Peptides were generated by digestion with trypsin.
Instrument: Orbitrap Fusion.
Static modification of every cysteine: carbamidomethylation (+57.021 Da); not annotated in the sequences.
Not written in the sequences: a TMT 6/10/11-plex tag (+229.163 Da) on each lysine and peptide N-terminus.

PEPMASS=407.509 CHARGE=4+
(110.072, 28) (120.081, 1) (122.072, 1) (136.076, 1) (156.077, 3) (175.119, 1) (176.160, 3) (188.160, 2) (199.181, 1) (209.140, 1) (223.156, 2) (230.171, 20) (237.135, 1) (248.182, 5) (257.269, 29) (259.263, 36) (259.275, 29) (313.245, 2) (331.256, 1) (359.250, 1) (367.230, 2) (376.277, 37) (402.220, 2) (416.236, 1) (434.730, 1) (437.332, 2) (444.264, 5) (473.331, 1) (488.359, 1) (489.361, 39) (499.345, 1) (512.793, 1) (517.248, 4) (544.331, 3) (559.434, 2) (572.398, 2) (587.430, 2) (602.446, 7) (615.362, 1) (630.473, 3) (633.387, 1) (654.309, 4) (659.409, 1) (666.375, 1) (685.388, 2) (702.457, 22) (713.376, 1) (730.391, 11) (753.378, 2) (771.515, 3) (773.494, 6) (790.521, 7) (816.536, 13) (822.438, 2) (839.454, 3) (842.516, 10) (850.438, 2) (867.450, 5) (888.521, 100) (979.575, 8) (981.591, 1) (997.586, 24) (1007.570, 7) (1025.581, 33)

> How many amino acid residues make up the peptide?
Length: 8 residues.

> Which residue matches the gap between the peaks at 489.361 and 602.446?
The distance between the peaks is 113.085, which fits the residue mass of leucine or isoleucine (L/I), 113.084.

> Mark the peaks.
376.277 -> y1+ +K, 489.361 -> y2+ +I, 602.446 -> y3+ +I, 587.430 -> b1+ +K, 702.457 -> b2+ +D, 773.494 -> b3+ +A, 888.521 -> b4+ +D, 1025.581 -> b5+ +H, 359.250 -> y1-NH3+, 1007.570 -> b5-H2O+, 559.434 -> a1+, 997.586 -> a5+, 110.072 -> imm(H), 230.171 -> whole tag

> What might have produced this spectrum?
KDADHIIK (0.99)

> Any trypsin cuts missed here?
1 in total, after K1.

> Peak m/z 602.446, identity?
mz=602.446; ion=y3+; description=the last 3 residues (IIK), charge 1+

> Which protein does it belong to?
Serine--tRNA ligase (serS, P37464), residues 67 to 74.